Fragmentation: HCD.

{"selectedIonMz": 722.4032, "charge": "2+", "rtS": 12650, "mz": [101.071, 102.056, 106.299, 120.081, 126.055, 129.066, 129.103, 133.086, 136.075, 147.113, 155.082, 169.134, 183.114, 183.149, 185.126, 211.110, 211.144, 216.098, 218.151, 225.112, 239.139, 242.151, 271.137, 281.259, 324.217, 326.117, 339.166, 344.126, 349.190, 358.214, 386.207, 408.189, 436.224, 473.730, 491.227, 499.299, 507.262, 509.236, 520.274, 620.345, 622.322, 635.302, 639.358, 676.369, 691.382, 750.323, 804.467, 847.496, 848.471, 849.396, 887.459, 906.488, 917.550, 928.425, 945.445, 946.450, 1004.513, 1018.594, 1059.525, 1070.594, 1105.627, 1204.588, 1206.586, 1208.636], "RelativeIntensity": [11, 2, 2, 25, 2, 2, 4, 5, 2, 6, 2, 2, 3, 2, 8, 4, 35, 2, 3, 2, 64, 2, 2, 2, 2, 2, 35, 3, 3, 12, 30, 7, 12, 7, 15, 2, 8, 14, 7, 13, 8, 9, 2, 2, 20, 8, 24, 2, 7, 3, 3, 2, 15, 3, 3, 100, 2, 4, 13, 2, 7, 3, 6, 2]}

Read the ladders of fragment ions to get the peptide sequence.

Precursor neutral mass is 1442.792 Da (m/z 722.4032, charge state 2+).

y series read C-terminus first; origin at water plus a proton (19.018):
y1 147.113: +128.095 = K
y2 218.151: +71.038 = A
y3 349.190: +131.039 = M
y4 436.224: +87.034 = S
y5 507.262: +71.038 = A
y6 620.345: +113.083 = L/I
y7 691.382: +71.037 = A
y8 804.467: +113.085 = L/I
y9 917.550: +113.083 = L/I
y10 1018.594: +101.044 = T
y11 1105.627: +87.033 = S
Last y -> MH+ (whole peptide): 338.17 = residues left unassigned

For the b series, read from the N-terminus and start from a proton (1.007):
b? 211.110: +210.103 = residues left unassigned
b? 339.166: +128.056 = Q

From these steps alone: [210.103]QSTLLALASMAK. I and L are not distinguished.

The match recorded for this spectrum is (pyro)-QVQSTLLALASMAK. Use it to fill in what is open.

210.103 = (pyro)-QV (calculated 210.100)
The peptide's calculated mass is 1442.780 Da.

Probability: 0.90
Peak labels: y1 = 147.113, y2 = 218.151, y3 = 349.190, y4 = 436.224, y5 = 507.262, y6 = 620.345, y7 = 691.382, y8 = 804.467, y9 = 917.550, y10 = 1018.594, y11 = 1105.627, b2 = 211.110, b3 = 339.166, y1-H2O = 129.103, b4-H2O = 408.189, b5-H2O = 509.236, b6-H2O = 622.322, b12-H2O = 1208.636, a2 = 183.114, imm. Q = 101.071